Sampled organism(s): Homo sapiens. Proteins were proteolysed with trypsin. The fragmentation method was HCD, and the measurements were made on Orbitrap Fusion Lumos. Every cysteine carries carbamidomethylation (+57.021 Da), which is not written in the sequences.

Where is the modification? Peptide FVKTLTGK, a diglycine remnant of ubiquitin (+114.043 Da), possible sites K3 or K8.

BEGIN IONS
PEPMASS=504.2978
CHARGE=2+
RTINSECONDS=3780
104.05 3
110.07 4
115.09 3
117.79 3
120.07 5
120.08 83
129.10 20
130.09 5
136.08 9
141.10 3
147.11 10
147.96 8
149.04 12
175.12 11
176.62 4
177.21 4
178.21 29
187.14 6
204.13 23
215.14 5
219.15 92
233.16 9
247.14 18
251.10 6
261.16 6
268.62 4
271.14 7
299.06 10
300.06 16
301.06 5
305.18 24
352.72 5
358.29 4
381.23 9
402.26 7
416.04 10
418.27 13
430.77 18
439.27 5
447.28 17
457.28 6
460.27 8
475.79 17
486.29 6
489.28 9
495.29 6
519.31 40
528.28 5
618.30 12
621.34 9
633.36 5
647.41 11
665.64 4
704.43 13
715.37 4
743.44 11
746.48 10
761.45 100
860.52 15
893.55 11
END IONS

Placement on K3 fits y2 at 204.13, y3 at 305.18 and y5 at 519.31; placement on K8 does not. So it is K3: FVK[+114.0429]TLTGK.

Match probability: 0.99
Ion assignments: 147.11 = y1, 204.13 = y2, 305.18 = y3, 418.27 = y4, 519.31 = y5, 761.45 = y6, 381.23 = y6²⁺, 860.52 = y7, 430.77 = y7²⁺, 247.14 = b2, 489.28 = b3, 129.10 = y1-H2O, 130.09 = y1-NH3, 743.44 = y6-H2O, 219.15 = a2, 495.29 = parent-H2O²⁺, 187.14 = int TL-CO, 215.14 = int TL, 457.28 = int K[+114.0429]TL, 120.08 = Imm-F